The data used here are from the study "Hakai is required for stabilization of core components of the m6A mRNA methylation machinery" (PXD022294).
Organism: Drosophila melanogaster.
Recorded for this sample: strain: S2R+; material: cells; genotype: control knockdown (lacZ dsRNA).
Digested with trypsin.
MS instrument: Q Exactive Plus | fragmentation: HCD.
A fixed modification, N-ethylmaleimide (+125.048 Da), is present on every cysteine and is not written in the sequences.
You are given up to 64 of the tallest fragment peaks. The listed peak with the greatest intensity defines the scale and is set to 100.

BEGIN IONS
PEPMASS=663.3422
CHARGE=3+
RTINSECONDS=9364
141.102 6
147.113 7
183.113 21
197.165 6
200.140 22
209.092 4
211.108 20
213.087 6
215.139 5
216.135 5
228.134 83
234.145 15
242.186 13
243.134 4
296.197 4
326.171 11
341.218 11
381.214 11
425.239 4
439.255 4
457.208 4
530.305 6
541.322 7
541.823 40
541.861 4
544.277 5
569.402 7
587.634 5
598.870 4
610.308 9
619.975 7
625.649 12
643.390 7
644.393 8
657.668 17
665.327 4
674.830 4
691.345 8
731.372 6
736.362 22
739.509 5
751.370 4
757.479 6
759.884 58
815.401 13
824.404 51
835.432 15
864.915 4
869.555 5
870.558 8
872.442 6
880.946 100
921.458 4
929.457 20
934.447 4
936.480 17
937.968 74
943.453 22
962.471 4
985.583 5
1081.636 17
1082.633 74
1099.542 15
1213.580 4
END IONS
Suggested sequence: INLEGLEKERDFYFSK, 0.99
Molecular formula: C91H138N22O28 | Precursor mass error: -0.2 ppm | Matched intensity: 59% | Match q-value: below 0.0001
Ions assigned: 880.946 (y14(2+)), 228.134 (b2), 937.968 (y15(2+)), 759.884 (y12(2+)), 824.404 (y13(2+)), 200.140 (a2), 929.457 (y15-NH3(2+)), 211.108 (b2-NH3), 657.668 (prec-NH3(3+)), 234.145 (y2), 815.401 (y13-H2O(2+)), 625.649 (y15(3+)), 341.218 (b3), 381.214 (y3), 610.308 (y9(2+)), 691.345 (y5), 147.113 (y1), 731.372 (y11(2+)), 587.634 (y14(3+)), 215.139 (internal-LE-CO), 544.277 (y4), 216.135 (y2-H2O), 674.830 (y10(2+)), 751.370 (y12-NH3(2+)), 962.471 (y7), 921.458 (b15(2+)), 243.134 (internal-LE)
Probably co-isolated: LNYTVADVFER (2+, m/z 663.84): 665.327 (y5), 736.362 (y6), 835.432 (y7), 936.480 (y8), 1099.542 (y9), 1213.580 (y10)